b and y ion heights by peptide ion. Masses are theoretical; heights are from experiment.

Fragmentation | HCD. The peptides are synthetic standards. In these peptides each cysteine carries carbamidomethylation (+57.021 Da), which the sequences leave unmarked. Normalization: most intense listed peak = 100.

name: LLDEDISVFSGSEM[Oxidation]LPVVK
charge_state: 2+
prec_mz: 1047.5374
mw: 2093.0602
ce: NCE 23
peakList:
- [147.113, 13.7, "y1"]
- [227.175, 5.4, "b2"]
- [246.181, 12.1, "y2"]
- [342.202, 7.8, "b3"]
- [345.250, 2.1, "y3"]
- [442.302, 68.5, "y4"]
- [471.245, 8.1, "b4"]
- [555.386, 8.4, "y5"]
- [586.272, 38.8, "b5"]
- [699.356, 34.6, "b6"]
- [702.422, 6.1, "y6"]
- [754.905, 0.7, "y14++"]
- [786.388, 14.0, "b7"]
- [831.464, 8.0, "y7"]
- [876.940, 1.6, "y16++"]
- [885.456, 20.8, "b8"]
- [918.496, 10.8, "y8"]
- [934.453, 3.0, "y17++"]
- [975.518, 40.2, "y9"]
- [990.995, 0.8, "y18++"]
- [1032.525, 12.1, "b9"]
- [1062.550, 53.2, "y10"]
- [1119.557, 7.0, "b10"]
- [1176.578, 1.4, "b11"]
- [1209.618, 100.0, "y11"]
- [1263.610, 1.8, "b12"]
- [1308.687, 19.9, "y12"]
- [1392.653, 1.6, "b13"]
- [1395.719, 53.5, "y13"]
- [1508.803, 7.2, "y14"]
- [1539.688, 3.2, "b14"]
- [1623.830, 5.4, "y15"]
- [1652.772, 9.9, "b15"]
- [1752.872, 1.0, "y16"]
- [1848.894, 1.8, "b17"]
- [1867.899, 1.9, "y17"]
- [1947.962, 2.4, "b18"]

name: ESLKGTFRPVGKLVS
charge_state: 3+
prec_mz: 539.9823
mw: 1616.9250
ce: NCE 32
peakList:
- [106.050, 17.8, "y1"]
- [205.118, 63.9, "y2"]
- [217.082, 28.6, "b2"]
- [318.202, 2.8, "y3"]
- [330.166, 5.4, "b3"]
- [350.224, 3.4, "y7++"]
- [458.261, 4.3, "b4"]
- [501.808, 3.1, "y9++"]
- [503.319, 5.0, "y5"]
- [552.332, 8.1, "y10++"]
- [558.314, 8.0, "b10++"]
- [580.843, 94.4, "y11++"]
- [586.825, 16.2, "b11++"]
- [644.890, 47.6, "y12++"]
- [650.872, 100.0, "b12++"]
- [699.440, 18.5, "y7"]
- [701.432, 17.3, "y13++"]
- [707.414, 80.1, "b13++"]
- [756.948, 5.5, "b14++"]
- [1160.679, 3.1, "y11"]

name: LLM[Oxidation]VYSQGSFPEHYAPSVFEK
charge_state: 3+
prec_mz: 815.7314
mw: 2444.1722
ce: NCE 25
peakList:
- [147.113, 6.5, "y1"]
- [227.175, 30.6, "b2"]
- [276.155, 5.2, "y2"]
- [374.211, 58.5, "b3"]
- [423.224, 7.6, "y3"]
- [473.279, 21.2, "b4"]
- [522.292, 1.5, "y4"]
- [539.272, 4.3, "y9++"]
- [636.343, 11.0, "b5"]
- [652.320, 21.3, "y11++"]
- [706.377, 15.2, "y6"]
- [723.375, 3.1, "b6"]
- [725.854, 10.6, "y12++"]
- [769.370, 6.7, "y13++"]
- [777.414, 9.7, "y7"]
- [797.880, 31.7, "y14++"]
- [851.433, 2.7, "b7"]
- [861.910, 16.9, "y15++"]
- [905.426, 72.1, "y16++"]
- [940.477, 8.0, "y8"]
- [986.957, 100.0, "y17++"]
- [995.487, 3.3, "b9"]
- [1036.492, 59.6, "y18++"]
- [1077.536, 2.8, "y9"]
- [1110.009, 41.2, "y19++"]
- [1166.551, 2.1, "y20++"]
- [1303.632, 14.7, "y11"]
- [1450.700, 2.1, "y12"]

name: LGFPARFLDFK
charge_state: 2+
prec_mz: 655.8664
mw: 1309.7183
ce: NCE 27
peakList:
- [147.113, 15.1, "y1"]
- [171.113, 3.1, "b2"]
- [294.181, 100.0, "y2"]
- [318.181, 4.3, "b3"]
- [409.208, 5.3, "y3"]
- [415.234, 0.5, "b4"]
- [486.271, 0.5, "b5"]
- [497.279, 25.0, "y8++"]
- [509.279, 1.7, "b9++"]
- [522.292, 1.1, "y4"]
- [570.814, 13.4, "y9++"]
- [599.324, 8.5, "y10++"]
- [642.372, 2.0, "b6"]
- [669.361, 1.5, "y5"]
- [789.441, 1.0, "b7"]
- [825.462, 0.9, "y6"]
- [896.499, 3.0, "y7"]
- [902.525, 5.8, "b8"]
- [993.552, 21.8, "y8"]
- [1017.552, 93.3, "b9"]
- [1140.620, 0.9, "y9"]
- [1164.620, 12.3, "b10"]
- [1197.641, 2.5, "y10"]